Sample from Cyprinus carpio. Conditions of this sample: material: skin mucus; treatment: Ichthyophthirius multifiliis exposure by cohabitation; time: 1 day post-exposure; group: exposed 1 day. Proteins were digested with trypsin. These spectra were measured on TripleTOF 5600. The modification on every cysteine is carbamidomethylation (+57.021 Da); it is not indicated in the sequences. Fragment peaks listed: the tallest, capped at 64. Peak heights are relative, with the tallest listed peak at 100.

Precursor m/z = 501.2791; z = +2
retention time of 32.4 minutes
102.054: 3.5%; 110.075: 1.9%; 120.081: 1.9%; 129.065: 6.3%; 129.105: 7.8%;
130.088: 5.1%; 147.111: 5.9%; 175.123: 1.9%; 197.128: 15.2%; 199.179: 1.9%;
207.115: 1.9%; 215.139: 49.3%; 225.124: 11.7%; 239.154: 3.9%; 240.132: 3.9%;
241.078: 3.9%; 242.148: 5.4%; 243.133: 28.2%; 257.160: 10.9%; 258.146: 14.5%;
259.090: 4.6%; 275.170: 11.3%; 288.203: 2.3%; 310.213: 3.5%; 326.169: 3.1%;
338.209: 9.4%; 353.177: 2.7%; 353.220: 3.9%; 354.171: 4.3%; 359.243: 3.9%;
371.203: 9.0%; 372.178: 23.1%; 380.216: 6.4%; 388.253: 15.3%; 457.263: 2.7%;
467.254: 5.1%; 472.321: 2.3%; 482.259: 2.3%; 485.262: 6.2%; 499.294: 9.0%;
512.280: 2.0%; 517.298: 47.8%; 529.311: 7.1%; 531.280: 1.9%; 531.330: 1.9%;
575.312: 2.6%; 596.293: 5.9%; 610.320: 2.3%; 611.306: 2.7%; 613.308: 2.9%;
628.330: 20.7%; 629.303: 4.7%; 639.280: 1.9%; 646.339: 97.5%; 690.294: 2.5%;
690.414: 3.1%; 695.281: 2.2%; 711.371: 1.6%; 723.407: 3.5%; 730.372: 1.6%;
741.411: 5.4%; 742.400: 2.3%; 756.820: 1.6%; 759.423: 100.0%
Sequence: EILEELQK
Posterior probability: 0.99
Modified residues: none | Elemental formula: C44H76N10O16 | Explained intensity: 81% | Bonds covered: 6 of 7 | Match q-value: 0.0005 | Protein match: Uncharacterized LOC109058446 (apoa2, A0A8C2GIT7) | Taxon: Cyprinus carpio | Observed mass: 1000.544 Da | Residues whose order the peaks leave open: E1-I2
Peak identities:
759.423 → y6
646.339 → y5
215.139 → a2
517.298 → y4
243.133 → b2
372.178 → LEE internal
628.330 → y5-H2O
388.253 → y3
258.146 → y2-NH3
225.124 → b2-H2O
275.170 → y2
257.160 → y2-H2O
338.209 → b3-H2O
499.294 → y4-H2O
371.203 → y6-H2O++
380.216 → y6++
485.262 → b4
596.293 → b5-H2O
147.111 → y1
242.148 → LQ internal
741.411 → y6-H2O
130.088 → y1-NH3
467.254 → b4-H2O
629.303 → y5-NH3
259.090 → EE internal
102.054 → a1
457.263 → a4
742.400 → y6-NH3